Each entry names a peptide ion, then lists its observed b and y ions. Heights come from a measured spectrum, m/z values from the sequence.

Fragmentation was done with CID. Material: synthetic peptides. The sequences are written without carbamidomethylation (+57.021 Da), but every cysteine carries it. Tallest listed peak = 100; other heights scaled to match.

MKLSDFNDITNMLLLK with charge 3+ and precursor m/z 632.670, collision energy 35
187.14 <1%> "y3²⁺"
243.69 <2%> "y4²⁺"
260.20 <14%> "y2"
288.15 <1%> "b5²⁺"
366.23 <3%> "y6²⁺"
373.28 <28%> "y3"
416.75 <20%> "y7²⁺"
418.70 <4%> "b7²⁺"
460.26 <2%> "b4"
473.29 <19%> "y8²⁺"
476.22 <28%> "b8²⁺"
486.36 <21%> "y4"
530.81 <9%> "y9²⁺"
532.76 <48%> "b9²⁺"
575.29 <14%> "b5"
583.28 <56%> "b10²⁺"
587.83 <9%> "y10²⁺"
617.41 <26%> "y5"
640.30 <3%> "b11²⁺"
661.36 <2%> "y11²⁺"
705.82 <18%> "b12²⁺"
718.88 <3%> "y12²⁺"
722.35 <4%> "b6"
731.45 <50%> "y6"
762.39 <33%> "y13²⁺"
818.93 <60%> "y14²⁺"
832.50 <100%> "y7"
836.40 <18%> "b7"
875.45 <77%> "b15²⁺"
882.98 <2%> "y15²⁺"
945.58 <8%> "y8"
951.42 <47%> "b8"
1060.61 <4%> "y9"
1064.51 <10%> "b9"
1165.56 <1%> "b10"

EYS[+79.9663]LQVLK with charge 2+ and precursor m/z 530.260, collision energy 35
244.17 <1%> "y4²⁺"
260.20 <78%> "y2"
293.11 <6%> "b2"
359.27 <90%> "y3"
384.21 <5%> "y6²⁺"
460.11 <2%> "b3"
465.74 <4%> "y7²⁺"
487.32 <100%> "y4"
573.20 <1%> "b4"
600.41 <11%> "y5"
701.25 <3%> "b5"
767.41 <27%> "y6"
800.32 <2%> "b6"
913.41 <4%> "b7"
930.47 <2%> "y7"

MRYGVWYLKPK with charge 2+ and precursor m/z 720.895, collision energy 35
244.17 <19%> "y2"
288.15 <2%> "b2"
304.15 <2%> "b5²⁺"
372.26 <3%> "y3"
467.28 <1%> "y7²⁺"
478.73 <2%> "b7²⁺"
485.34 <3%> "y4"
495.79 <1%> "y8²⁺"
535.27 <2%> "b8²⁺"
599.32 <3%> "b9²⁺"
607.30 <5%> "b5"
647.84 <11%> "b10²⁺"
648.41 <10%> "y5"
655.37 <3%> "y10²⁺"
793.38 <6%> "b6"
834.49 <2%> "y6"
933.56 <2%> "y7"
956.44 <12%> "b7"
1069.53 <32%> "b8"
1153.64 <4%> "y9"
1197.62 <100%> "b9"
1294.68 <3%> "b10"

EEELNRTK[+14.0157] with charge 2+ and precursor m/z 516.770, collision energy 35
161.13 <6%> "y1"
259.09 <7%> "b2"
262.18 <14%> "y2"
266.66 <3%> "y4²⁺"
323.21 <27%> "y5²⁺"
386.19 <6%> "b6²⁺"
388.14 <89%> "b3"
418.28 <11%> "y3"
436.71 <6%> "b7²⁺"
452.25 <100%> "y7²⁺"
501.22 <29%> "b4"
532.32 <22%> "y4"
615.26 <6%> "b5"
645.40 <25%> "y5"
771.36 <15%> "b6"
774.45 <24%> "y6"
872.41 <16%> "b7"

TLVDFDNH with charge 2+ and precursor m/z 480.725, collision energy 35
215.14 <43%> "b2"
270.12 <2%> "y2"
314.21 <11%> "b3"
373.66 <5%> "y6²⁺"
385.15 <4%> "y3"
429.23 <5%> "b4"
430.20 <3%> "y7²⁺"
532.22 <8%> "y4"
576.30 <2%> "b5"
647.24 <41%> "y5"
691.33 <2%> "b6"
746.31 <100%> "y6"

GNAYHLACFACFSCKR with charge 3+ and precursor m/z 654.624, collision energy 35
243.11 <6%> "b3"
303.21 <1%> "y2"
349.18 <4%> "y5²⁺"
406.17 <3%> "b4"
429.19 <8%> "y6²⁺"
444.20 <2%> "b8²⁺"
463.24 <6%> "y3"
464.71 <5%> "y7²⁺"
517.73 <4%> "b9²⁺"
538.24 <9%> "y8²⁺"
543.23 <9%> "b5"
550.28 <17%> "y4"
553.25 <4%> "b10²⁺"
618.26 <20%> "y9²⁺"
633.26 <8%> "b11²⁺"
697.35 <21%> "y5"
706.80 <2%> "b12²⁺"
710.32 <56%> "y11²⁺"
727.35 <5%> "b7"
750.31 <1%> "b13²⁺"
778.85 <100%> "y12²⁺"
830.33 <2%> "b14²⁺"
857.38 <29%> "y6"
860.38 <40%> "y13²⁺"
887.38 <7%> "b8"
894.38 <3%> "b15²⁺"
895.90 <27%> "y14²⁺"
928.41 <10%> "y7"
1034.45 <3%> "b9"
1075.48 <4%> "y8"
1105.49 <6%> "b10"
1235.51 <1%> "y9"
1265.52 <2%> "b11"
1306.55 <2%> "y10"

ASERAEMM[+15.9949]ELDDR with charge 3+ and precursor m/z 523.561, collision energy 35
159.08 <4%> "b2"
175.12 <9%> "y1"
259.63 <11%> "y4²⁺"
288.12 <3%> "b3"
290.15 <61%> "y2"
322.65 <6%> "b6²⁺"
324.15 <3%> "y5²⁺"
388.17 <15%> "b7²⁺"
397.67 <35%> "y6²⁺"
405.17 <100%> "y3"
444.22 <11%> "b4"
461.69 <98%> "b8²⁺"
463.19 <43%> "y7²⁺"
515.26 <34%> "b5"
518.26 <57%> "y4"
563.23 <4%> "y9²⁺"
582.75 <48%> "b10²⁺"
640.27 <33%> "b11²⁺"
641.28 <17%> "y10²⁺"
644.30 <44%> "b6"
647.30 <97%> "y5"
697.78 <10%> "b12²⁺"
705.80 <82%> "y11²⁺"
749.32 <24%> "y12²⁺"
775.34 <46%> "b7"
794.33 <25%> "y6"
922.38 <9%> "b8"
925.38 <6%> "y7"
1051.42 <15%> "b9"

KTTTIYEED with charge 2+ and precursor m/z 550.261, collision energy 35
216.63 <1%> "b4²⁺"
230.15 <6%> "b2"
263.09 <36%> "y2"
331.20 <9%> "b3"
354.70 <2%> "b6²⁺"
392.13 <32%> "y3"
419.22 <6%> "b7²⁺"
432.25 <21%> "b4"
483.74 <58%> "b8²⁺"
545.33 <2%> "b5"
555.19 <43%> "y4"
668.28 <27%> "y5"
708.39 <92%> "b6"
769.33 <14%> "y6"
837.44 <100%> "b7"
870.37 <9%> "y7"
966.48 <74%> "b8"
971.42 <4%> "y8"

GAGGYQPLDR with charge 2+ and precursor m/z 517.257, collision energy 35
175.12 <3%> "y1"
186.09 <1%> "b3"
243.11 <4%> "b4"
290.15 <5%> "y2"
314.67 <1%> "y5²⁺"
396.21 <4%> "y6²⁺"
403.23 <2%> "y3"
406.17 <28%> "b5"
424.72 <10%> "y7²⁺"
453.23 <30%> "y8²⁺"
488.75 <2%> "y9²⁺"
500.28 <100%> "y4"
534.23 <17%> "b6"
628.34 <37%> "y5"
744.37 <3%> "b8"
791.40 <12%> "y6"
848.43 <4%> "y7"
859.39 <3%> "b9"
905.45 <7%> "y8"

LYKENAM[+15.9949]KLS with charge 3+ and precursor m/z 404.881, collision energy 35
219.13 <1%> "y2"
277.15 <9%> "b2"
283.15 <3%> "y5²⁺"
324.67 <2%> "b5²⁺"
347.23 <3%> "y3"
360.19 <7%> "b6²⁺"
468.74 <72%> "y8²⁺"
494.26 <7%> "y4"
497.75 <7%> "b8²⁺"
550.28 <100%> "y9²⁺"
554.30 <8%> "b9²⁺"
565.30 <2%> "y5"
808.39 <1%> "y7"

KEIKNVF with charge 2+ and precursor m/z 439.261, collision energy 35
166.09 <53%> "y1"
258.14 <6%> "b2"
265.15 <8%> "y2"
307.19 <4%> "b5²⁺"
310.69 <2%> "y5²⁺"
356.72 <100%> "b6²⁺"
371.23 <27%> "b3"
375.21 <5%> "y6²⁺"
379.20 <3%> "y3"
499.32 <15%> "b4"
507.29 <12%> "y4"
613.37 <4%> "b5"
620.38 <41%> "y5"
712.44 <39%> "b6"
749.42 <67%> "y6"

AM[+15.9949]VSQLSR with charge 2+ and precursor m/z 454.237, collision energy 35
175.12 <7%> "y1"
219.08 <55%> "b2"
262.15 <19%> "y2"
318.15 <28%> "b3"
345.20 <1%> "y6²⁺"
375.24 <16%> "y3"
405.18 <8%> "b4"
418.72 <18%> "y7²⁺"
503.29 <15%> "y4"
533.24 <5%> "b5"
590.33 <82%> "y5"
646.32 <8%> "b6"
689.39 <100%> "y6"
733.35 <5%> "b7"

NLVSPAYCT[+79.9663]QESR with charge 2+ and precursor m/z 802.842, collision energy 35
228.13 <3%> "b2"
262.15 <6%> "y2"
327.20 <51%> "b3"
391.19 <5%> "y3"
414.23 <25%> "b4"
511.29 <1%> "b5"
519.25 <7%> "y4"
547.70 <7%> "y8²⁺"
582.32 <5%> "b6"
596.23 <60%> "y9²⁺"
639.74 <43%> "y10²⁺"
689.28 <55%> "y11²⁺"
700.27 <11%> "y5"
745.39 <21%> "b7"
860.30 <14%> "y6"
905.42 <2%> "b8"
1023.36 <16%> "y7"
1094.40 <27%> "y8"
1191.45 <99%> "y9"
1214.49 <2%> "b10"
1278.48 <100%> "y10"
1343.53 <2%> "b11"
1377.55 <16%> "y11"
1430.57 <5%> "b12"

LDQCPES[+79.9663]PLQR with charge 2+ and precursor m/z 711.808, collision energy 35
303.18 <4%> "y2"
357.18 <6%> "b3"
405.18 <1%> "y6²⁺"
416.26 <3%> "y3"
453.71 <4%> "y7²⁺"
513.31 <17%> "y4"
517.21 <29%> "b4"
533.72 <3%> "y8²⁺"
597.75 <15%> "y9²⁺"
614.26 <7%> "b5"
655.27 <6%> "y10²⁺"
680.31 <100%> "y5"
743.30 <5%> "b6"
809.36 <2%> "y6"
906.41 <49%> "y7"
1066.44 <7%> "y8"
1120.44 <1%> "b9"
1248.50 <2%> "b10"